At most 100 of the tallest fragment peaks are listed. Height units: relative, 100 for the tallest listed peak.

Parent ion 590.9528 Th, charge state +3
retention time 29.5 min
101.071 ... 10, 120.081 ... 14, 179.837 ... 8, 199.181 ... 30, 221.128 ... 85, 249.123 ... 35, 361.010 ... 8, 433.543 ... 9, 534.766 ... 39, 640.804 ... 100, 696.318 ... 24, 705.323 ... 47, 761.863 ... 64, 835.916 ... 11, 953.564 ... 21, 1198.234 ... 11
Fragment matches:
| m/z | ion |
|---|---|
| 120.081 | imm(F) |
| 221.128 | a2+ |
| 249.123 | b2+ |
| 534.766 | y8++ |
| 640.804 | y10++ |
| 696.318 | y11-H2O++ |
| 705.323 | y11++ |
| 761.863 | y12++ |
Match: TFIEPDFAEFNRER - very likely, 90%
Mods: none; Molecular formula: C80H115N21O25; Theoretical neutral mass: 1769.8373 Da; Explained intensity: 79%; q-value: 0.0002; Protein's organism: Eubacterium maltosivorans; Residues whose order the peaks leave open: T1-F2, P5-D6, F7-R14

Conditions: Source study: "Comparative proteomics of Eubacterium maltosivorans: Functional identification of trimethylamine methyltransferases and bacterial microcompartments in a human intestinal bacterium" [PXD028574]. The specimen is from Eubacterium maltosivorans. Experimental condition: material: cells; medium: basal medium with 2.5 g/L peptone and 2.5 g/L yeast extract; time: late exponential phase. The digesting enzyme was trypsin. The instrument was Orbitrap Exploris 480, and the fragmentation method was HCD.